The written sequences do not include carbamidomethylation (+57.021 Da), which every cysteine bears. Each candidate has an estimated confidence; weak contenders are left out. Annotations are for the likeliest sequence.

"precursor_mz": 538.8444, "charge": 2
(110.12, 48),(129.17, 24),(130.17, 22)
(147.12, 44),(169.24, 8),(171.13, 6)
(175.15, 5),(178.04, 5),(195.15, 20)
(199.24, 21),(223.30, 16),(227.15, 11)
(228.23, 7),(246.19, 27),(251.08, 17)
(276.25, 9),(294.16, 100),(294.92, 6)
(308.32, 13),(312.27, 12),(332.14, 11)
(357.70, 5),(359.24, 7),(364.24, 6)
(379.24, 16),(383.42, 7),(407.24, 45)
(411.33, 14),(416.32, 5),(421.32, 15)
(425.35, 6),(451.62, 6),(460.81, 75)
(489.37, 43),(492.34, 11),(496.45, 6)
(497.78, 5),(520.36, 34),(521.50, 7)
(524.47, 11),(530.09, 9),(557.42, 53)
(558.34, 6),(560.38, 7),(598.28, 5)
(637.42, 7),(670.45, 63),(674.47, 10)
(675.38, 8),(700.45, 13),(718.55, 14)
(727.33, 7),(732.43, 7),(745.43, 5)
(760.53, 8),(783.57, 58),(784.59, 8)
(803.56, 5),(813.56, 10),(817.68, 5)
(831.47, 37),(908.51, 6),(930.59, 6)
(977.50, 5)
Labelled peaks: b3 294.16 | y8(2+) 460.81 | y6 670.45 | y7 783.57 | y5 557.42 | immonium H 110.12 | b4 407.24 | y1 147.12 | y9(2+) 489.37 | b8 831.47 | b5 520.36 | y2 246.19 | a2 or y1-H2O 129.17 | a4 379.24 | b7 718.55 | b7-H2O 700.45 | a5 492.34 | b8-H2O 813.56 | b3-H2O 276.25 | prec-H2O(2+) 530.09 | y7 iso1 784.59 | y3 359.24 | b5 iso1 521.50 | y5 iso1 558.34 | b9 930.59 | a8 803.56
Proposed peptide: VGHILPTLVK
Match probability: 99%
Chemical formula: C51H89N13O12 | Mass error: -1.0 ppm | Explained intensity: 69% | Cleavages seen: 8 of 9 | Source protein: Uncharacterized protein (SPN3US_0103, G5DEJ6) | Order taken from the database: P6-T7

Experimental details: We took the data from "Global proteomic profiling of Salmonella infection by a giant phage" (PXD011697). This sample is of Salmonella phage SPN3US origin. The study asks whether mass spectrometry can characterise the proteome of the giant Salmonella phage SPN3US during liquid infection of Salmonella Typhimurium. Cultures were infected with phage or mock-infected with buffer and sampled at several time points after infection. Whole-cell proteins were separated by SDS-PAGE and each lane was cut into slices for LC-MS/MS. The sample: material: cells; medium: M9CA medium with glucose. The enzyme used for digestion was trypsin. Spectra were acquired on Orbitrap Fusion Lumos. MS2 resolution: low (0.5 m/z tolerance).